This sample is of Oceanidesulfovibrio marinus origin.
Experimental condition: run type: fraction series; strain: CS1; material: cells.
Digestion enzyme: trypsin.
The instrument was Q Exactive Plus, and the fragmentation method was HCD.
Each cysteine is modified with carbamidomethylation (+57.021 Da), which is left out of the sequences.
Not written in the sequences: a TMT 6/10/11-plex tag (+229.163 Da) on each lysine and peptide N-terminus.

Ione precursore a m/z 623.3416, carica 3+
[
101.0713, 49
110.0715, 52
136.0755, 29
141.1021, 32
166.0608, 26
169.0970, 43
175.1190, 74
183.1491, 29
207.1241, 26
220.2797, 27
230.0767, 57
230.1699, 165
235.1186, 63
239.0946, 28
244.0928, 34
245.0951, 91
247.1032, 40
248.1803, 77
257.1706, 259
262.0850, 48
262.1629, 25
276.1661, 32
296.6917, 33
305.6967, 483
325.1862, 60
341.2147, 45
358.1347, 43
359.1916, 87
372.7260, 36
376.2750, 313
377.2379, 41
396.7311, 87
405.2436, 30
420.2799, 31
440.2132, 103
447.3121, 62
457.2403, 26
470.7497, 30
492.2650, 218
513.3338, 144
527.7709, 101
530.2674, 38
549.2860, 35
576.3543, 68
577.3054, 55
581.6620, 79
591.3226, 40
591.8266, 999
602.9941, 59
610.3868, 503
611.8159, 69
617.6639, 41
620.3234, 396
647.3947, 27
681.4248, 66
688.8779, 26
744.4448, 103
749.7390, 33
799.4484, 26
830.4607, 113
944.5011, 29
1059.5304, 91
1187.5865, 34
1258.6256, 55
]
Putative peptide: FN(+0.98)GAPINDQAPHK (high)
Chemical formula: C78[13C]8H132N20[15N]2O24 | Calculated mass: 1866.9994 Da | Precursor error: +1.9 ppm | Explained intensity: 60% | Bond coverage: 11 of 12 | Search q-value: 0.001 | Source protein: ABC transporter ATP-binding protein (livG, A0A6P1ZK91) | Protein positions: 64-76 | Protein's organism: Oceanidesulfovibrio marinus | Observed mass: 1867.003 Da
Peak labels: 101.0713: immonium Q; 110.0715: immonium H; 141.1021: int AP-CO; 169.0970: int AP; 207.1241: int PH-CO; 230.0767: int ND; 230.1699: cleaved tag; 235.1186: int PH; 244.0928: int DQ; 257.1706: y2++; 305.6967: y3++; 325.1862: int PIN; 341.2147: y4++; 358.1347: int NDQ; 376.2750: y1+; 377.2379: b1+; 396.7311: y5-NH3++; 405.2436: y5++; 440.2132: int PIND; 492.2650: b2+; 513.3338: y2+; 549.2860: b3+; 610.3868: y3+; 617.6639: prec-NH3+++; 620.3234: b4+; 681.4248: y4+; 688.8779: y11++; 830.4607: b6+; 944.5011: b7+; 1059.5304: b8+; 1187.5865: b9+; 1258.6256: b10+